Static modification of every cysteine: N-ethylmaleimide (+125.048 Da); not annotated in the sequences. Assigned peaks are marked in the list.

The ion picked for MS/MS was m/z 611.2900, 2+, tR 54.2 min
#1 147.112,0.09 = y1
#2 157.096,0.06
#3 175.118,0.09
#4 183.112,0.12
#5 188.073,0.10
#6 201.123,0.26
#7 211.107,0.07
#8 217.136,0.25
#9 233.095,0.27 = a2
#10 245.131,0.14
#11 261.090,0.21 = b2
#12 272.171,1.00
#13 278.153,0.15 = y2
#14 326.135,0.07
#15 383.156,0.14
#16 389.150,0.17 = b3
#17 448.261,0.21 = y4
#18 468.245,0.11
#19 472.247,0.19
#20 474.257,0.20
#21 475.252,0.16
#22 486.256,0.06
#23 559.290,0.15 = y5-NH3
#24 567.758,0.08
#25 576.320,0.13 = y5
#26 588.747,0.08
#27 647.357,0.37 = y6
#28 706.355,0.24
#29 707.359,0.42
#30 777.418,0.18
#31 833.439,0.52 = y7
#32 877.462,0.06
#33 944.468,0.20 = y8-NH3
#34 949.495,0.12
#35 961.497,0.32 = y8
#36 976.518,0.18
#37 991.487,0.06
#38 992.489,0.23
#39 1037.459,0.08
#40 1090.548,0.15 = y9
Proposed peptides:
#1 MEQWAQGIMK - 0.99
Mods: none; Formula: C53H84N14O15S2; Error: -2.3 ppm; Residues the ladder does not order: G7-I8

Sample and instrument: Species in the dataset: Yarrowia lipolytica and Rhodotorula toruloides. Sample conditions: strain: IFO0880; material: cells; method: label-free data-dependent acquisition, Orbitrap Fusion Lumos. Protease used: trypsin. Dissociation method: HCD.